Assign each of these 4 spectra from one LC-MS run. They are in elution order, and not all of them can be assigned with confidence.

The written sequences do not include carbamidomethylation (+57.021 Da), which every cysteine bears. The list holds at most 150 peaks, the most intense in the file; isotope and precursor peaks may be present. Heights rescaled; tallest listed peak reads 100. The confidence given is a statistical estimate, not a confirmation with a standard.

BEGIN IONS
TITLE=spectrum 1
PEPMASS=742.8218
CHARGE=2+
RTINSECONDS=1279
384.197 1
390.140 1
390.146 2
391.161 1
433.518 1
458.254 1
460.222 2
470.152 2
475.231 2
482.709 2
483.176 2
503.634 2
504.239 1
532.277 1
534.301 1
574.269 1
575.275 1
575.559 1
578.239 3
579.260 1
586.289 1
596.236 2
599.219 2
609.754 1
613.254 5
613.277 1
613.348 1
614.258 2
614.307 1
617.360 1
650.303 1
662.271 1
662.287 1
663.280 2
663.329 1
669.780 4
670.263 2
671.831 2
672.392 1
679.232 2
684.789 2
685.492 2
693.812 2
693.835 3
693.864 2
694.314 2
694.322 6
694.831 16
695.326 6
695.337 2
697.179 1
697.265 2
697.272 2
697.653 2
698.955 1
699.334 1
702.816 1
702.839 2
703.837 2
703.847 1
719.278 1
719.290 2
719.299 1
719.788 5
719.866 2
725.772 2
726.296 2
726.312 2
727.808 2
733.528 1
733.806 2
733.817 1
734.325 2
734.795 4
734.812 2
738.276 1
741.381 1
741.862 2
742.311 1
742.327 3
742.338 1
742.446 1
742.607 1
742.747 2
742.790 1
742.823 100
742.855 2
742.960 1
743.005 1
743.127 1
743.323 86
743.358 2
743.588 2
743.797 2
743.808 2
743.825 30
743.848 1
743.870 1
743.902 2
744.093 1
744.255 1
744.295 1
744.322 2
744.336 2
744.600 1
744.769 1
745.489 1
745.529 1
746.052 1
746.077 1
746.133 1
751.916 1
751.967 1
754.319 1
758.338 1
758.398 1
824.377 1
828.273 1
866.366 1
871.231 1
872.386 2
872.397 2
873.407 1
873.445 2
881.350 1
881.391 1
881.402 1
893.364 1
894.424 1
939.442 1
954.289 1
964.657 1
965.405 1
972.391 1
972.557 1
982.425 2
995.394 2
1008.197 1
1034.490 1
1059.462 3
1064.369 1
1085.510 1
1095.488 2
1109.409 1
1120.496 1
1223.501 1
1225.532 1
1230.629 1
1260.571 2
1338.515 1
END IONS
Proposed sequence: RY[Phospho]NVPNSAIY[Phospho]K
Reliability: 90%
Also possible: none
Modifications: phosphorylation on Y2 and phosphorylation on Y10
Matched intensity: 29%
Cleavages seen: 6 of 10
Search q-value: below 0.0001
Identified fragments: y(2) = 390.140, y(4) = 574.269, y(7) = 872.386, y(9) = 1085.510, b(4) = 613.254, b(8) = 982.425, b(9) = 1095.488, b(10) = 1338.515, b(10)++ = 669.780, b(7)-H2O = 893.364, b(8)-NH3 = 965.405, b(8)-H2O++ = 482.709, parent-H3PO4++ = 693.835, parent-H2O++ = 733.817, parent++ = 742.823, b(4) isotope = 614.258, parent-H2O++ isotope = 734.325

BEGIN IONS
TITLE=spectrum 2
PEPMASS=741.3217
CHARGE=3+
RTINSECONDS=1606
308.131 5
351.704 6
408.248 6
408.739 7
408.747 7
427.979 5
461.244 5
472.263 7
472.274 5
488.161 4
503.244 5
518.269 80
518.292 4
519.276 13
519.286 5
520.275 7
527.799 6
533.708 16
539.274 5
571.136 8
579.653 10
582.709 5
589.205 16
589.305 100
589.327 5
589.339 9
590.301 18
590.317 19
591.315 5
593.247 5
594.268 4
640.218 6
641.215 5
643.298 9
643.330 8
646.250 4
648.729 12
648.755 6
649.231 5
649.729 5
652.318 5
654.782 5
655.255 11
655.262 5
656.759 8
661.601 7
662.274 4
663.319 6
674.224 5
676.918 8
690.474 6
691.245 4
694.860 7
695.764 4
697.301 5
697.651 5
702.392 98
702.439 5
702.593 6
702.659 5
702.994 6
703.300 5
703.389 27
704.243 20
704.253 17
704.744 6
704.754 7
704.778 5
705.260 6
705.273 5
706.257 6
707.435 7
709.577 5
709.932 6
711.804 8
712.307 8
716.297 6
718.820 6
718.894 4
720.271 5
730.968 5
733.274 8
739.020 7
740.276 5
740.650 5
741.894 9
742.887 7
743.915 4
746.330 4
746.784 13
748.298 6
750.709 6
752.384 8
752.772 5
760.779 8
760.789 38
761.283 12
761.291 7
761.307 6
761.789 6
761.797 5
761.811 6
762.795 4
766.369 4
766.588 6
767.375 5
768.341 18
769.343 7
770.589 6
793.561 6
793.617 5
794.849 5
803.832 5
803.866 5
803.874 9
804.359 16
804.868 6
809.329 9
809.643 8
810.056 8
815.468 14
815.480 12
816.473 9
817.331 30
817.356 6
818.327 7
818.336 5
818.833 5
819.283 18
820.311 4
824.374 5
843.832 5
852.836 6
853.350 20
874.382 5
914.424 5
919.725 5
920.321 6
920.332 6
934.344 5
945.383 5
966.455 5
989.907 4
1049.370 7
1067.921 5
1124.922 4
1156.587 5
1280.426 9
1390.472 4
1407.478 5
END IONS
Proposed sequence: S[Phospho]RTS[Phospho]VQTEDDQLIAGQSAR
Reliability: 60%
Also possible: S[Phospho]RT[Phospho]SVQTEDDQLIAGQSAR (prob. 20%); SRT[Phospho]S[Phospho]VQTEDDQLIAGQSAR (prob. 20%)
These differ only in where the modification sits.
Identified fragments for the first candidate: y(4) = 461.244, y(5) = 518.269, y(6) = 589.305, y(7) = 702.392, y(7)++ = 351.704, y(8) = 815.468, y(8)++ = 408.248, y(9)++ = 472.274, y(14)++ = 766.369, b(6) = 819.283, b(7) = 920.332, b(8) = 1049.370, b(9)++ = 582.709, b(10)++ = 640.218, b(11) = 1407.478, b(11)++ = 704.243, b(12)++ = 760.789, b(13)++ = 817.331, b(14)++ = 852.836, b(16)++ = 945.383, y(12)-NH3++ = 643.298, b(5)-H3PO4 = 593.247, b(9)-H3PO4++ = 533.708, b(11)-NH3 = 1390.472, b(11)-H3PO4++ = 655.255, b(12)-H3PO4++ = 711.804, b(13)-H3PO4++ = 768.341, b(14)-H3PO4++ = 803.866, b(14)-H2O++ = 843.832, internal EDDQ = 488.161, y(5) isotope = 519.276, y(5) 2nd isotope = 520.275, b(11)++ isotope = 704.744, b(12)-H3PO4++ isotope = 712.307, b(12)++ isotope = 761.291, b(12)++ 2nd isotope = 761.789, b(12)++ 2nd isotope = 761.797, y(8) isotope = 816.473

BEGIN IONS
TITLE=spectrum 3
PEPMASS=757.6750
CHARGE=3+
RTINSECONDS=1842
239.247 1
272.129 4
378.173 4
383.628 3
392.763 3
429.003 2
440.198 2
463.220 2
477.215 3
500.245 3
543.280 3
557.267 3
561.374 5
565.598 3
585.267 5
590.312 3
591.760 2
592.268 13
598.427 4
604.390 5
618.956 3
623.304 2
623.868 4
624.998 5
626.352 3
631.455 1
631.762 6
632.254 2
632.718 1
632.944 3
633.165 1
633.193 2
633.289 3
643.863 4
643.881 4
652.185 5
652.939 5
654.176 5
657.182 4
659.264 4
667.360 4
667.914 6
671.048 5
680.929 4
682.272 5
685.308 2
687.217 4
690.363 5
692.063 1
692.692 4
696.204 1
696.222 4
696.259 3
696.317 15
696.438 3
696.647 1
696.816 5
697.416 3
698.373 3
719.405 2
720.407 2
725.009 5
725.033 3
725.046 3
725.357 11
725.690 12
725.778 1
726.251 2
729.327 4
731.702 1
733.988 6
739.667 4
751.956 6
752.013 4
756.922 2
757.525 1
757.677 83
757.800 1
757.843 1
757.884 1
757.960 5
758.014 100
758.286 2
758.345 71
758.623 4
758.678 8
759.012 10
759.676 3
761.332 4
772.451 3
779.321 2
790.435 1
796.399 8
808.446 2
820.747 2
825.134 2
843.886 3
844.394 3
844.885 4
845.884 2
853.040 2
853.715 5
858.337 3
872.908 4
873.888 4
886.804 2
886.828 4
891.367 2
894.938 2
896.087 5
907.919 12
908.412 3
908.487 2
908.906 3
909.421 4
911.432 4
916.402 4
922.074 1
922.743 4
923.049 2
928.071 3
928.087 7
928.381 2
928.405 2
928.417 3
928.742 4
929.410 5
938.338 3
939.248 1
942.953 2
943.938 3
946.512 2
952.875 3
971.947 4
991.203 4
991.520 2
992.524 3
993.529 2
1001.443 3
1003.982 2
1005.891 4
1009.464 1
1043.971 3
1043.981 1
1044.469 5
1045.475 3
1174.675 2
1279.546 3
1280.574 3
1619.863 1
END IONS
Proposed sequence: SPSGGAAGPLLTPS[Phospho]QS[Phospho]LDGSRR
Reliability: 25%
Also possible: SPSGGAAGPLLTPSQS[Phospho]LDGS[Phospho]RR (prob. 20%); SPSGGAAGPLLTPS[Phospho]QSLDGS[Phospho]RR (prob. 15%); SPSGGAAGPLLT[Phospho]PS[Phospho]QSLDGSRR (prob. 10%); other (prob. 30%)
These differ only in where the modification sits.
Identified fragments for the first candidate: y(5) = 590.312, y(10)++ = 631.762, y(11)++ = 682.272, y(14)++ = 843.886, y(16)++ = 907.919, y(18)++ = 971.947, y(20)++ = 1043.971, y(20)+++ = 696.317, b(3) = 272.129, b(8) = 585.267, b(11) = 908.487, y(11)-H3PO4++ = 633.289, b(12)-H2O = 991.520, a(8) = 557.267, parent-H3PO4+++ = 725.009, parent-NH3+++ = 752.013, parent+++ = 757.677, y(20)+++ isotope = 696.647, y(14)++ isotope = 844.394, y(20)++ isotope = 1044.469

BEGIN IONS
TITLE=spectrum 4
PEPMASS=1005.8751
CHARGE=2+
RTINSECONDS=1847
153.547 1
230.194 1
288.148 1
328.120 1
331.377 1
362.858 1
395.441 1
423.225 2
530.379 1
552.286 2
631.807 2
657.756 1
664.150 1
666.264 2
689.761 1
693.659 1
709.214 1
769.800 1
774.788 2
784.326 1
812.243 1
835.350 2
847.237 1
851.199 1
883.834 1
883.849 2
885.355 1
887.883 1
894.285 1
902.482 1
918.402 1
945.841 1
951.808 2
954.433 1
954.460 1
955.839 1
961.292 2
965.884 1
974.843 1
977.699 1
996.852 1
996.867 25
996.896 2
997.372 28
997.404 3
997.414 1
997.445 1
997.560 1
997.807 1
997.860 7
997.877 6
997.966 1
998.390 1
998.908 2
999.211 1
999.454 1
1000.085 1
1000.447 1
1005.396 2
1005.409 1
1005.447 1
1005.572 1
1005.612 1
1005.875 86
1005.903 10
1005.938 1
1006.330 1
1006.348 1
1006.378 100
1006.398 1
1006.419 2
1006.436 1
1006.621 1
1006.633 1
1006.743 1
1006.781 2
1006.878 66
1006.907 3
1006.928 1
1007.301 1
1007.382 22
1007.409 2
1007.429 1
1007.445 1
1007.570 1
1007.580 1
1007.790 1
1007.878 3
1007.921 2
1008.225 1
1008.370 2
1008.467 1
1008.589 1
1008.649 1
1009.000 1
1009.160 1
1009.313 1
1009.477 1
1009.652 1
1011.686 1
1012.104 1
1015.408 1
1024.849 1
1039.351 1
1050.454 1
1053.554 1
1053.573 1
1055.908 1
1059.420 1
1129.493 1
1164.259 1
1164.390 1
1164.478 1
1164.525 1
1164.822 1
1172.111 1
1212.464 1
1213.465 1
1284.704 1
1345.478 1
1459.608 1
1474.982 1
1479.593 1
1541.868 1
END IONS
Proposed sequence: EDTEEY[Phospho]NLRDY[Phospho]FEK
Reliability: 90%
Also possible: none
Modifications: phosphorylation on Y6 and phosphorylation on Y11
Matched intensity: 33%
Cleavages seen: 5 of 13
Identified fragments: y(3) = 423.225, y(4) = 666.264, y(7) = 1050.454, y(8) = 1164.525, y(12)++ = 883.834, b(6) = 847.237, b(7) = 961.292, b(10) = 1345.478, b(3)-H2O = 328.120, b(9)-H2O = 1212.464, b(9)-NH3 = 1213.465, parent-H2O++ = 996.867, parent++ = 1005.875, parent-H2O++ isotope = 997.372

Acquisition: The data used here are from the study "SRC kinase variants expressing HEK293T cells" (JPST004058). The sample derives from Homo sapiens. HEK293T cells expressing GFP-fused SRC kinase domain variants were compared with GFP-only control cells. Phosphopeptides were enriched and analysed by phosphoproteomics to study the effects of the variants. Sample conditions: strain: HEK293T; material: cell lysate; extract: TiO2 phosphopeptide enrichment. The digesting enzyme was trypsin.